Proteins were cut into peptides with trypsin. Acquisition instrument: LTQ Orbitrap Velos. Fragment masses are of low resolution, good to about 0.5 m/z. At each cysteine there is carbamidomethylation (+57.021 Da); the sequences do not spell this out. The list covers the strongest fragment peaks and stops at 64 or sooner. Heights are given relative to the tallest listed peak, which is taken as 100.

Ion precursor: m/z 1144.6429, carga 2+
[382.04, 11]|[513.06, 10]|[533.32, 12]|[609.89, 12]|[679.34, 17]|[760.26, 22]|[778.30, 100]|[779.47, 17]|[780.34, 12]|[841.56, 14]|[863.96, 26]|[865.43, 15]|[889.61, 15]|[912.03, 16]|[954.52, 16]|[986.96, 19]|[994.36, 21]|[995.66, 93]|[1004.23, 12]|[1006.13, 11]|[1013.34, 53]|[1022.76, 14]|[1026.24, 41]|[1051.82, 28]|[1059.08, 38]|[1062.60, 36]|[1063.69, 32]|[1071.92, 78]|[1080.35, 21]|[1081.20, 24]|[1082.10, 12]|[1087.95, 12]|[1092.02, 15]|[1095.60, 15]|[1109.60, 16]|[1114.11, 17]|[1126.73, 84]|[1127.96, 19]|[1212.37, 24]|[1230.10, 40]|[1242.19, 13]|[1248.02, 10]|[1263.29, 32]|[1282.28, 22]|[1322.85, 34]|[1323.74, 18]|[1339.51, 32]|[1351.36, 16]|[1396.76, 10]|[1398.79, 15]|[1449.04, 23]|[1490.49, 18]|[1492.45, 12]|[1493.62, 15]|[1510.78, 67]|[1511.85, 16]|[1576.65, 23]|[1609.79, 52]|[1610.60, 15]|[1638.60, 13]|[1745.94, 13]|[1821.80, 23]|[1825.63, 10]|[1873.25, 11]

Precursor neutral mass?
Applying (m/z − 1.00728) × 2 yields 2287.271 Da.

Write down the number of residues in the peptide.
Number of residues: 22.

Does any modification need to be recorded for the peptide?
No, none to report.

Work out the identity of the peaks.
y7 778.30, y12 1263.29, y15 +FKA 1609.79, y17 +PD 1821.80, y19++ +PA 995.66, y21++ +GK 1087.95, b7 679.34, b9 +FK 954.52, b11 +AT 1126.73, b15 1510.78, b17 +GA 1638.60, b21++ 1071.92, y7-H2O 760.26, b11-NH3 1109.60, b15-NH3 1493.62, y7 iso1 779.47, b15 iso1 1511.85, y15 iso1 1610.60

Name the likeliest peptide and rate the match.
* IGKPAPDFKATAVVDGAFKEVK (prob. 99%)

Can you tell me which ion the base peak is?
The ion y7 gives the peak at m/z 778.30; it corresponds to the last 7 residues (GAFKEVK), charge 1+.

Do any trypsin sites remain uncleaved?
Cleavage was missed after K9 and K19, for a total of 2.